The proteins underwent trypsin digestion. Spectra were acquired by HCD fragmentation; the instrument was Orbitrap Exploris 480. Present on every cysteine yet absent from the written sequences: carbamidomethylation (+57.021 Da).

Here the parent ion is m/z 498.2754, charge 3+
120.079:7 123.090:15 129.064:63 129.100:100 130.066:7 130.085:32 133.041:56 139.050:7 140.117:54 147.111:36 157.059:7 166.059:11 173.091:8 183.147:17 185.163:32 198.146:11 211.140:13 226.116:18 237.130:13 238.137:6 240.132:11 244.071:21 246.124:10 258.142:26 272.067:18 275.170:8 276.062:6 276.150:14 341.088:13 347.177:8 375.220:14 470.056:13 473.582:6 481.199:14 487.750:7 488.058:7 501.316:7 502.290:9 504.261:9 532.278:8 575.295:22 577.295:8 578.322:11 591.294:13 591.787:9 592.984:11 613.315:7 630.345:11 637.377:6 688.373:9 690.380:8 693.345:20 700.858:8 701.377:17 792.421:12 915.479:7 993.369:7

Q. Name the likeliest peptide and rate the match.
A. VIVHEDVAQNLQK
Confidence: 0.99

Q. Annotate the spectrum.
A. 147.111 [y1 +K]; 275.170 [y2 +Q]; 502.290 [y4 +NL]; 630.345 [y5 +Q]; 701.377 [y6 +A]; 915.479 [y8 +DV]; 591.294 [y10²⁺ +HE]; 578.322 [b5]; 693.345 [b6 +D]; 347.177 [b6²⁺]; 792.421 [b7 +V]; 129.100 [y1-H2O]; 130.085 [y1-NH3]; 258.142 [y2-NH3]; 613.315 [y5-NH3]; 688.373 [y12-H2O²⁺]; 487.750 [b9-NH3²⁺]; 185.163 [a2]; 481.199 [int VHED]

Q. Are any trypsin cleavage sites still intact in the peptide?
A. Zero missed sites.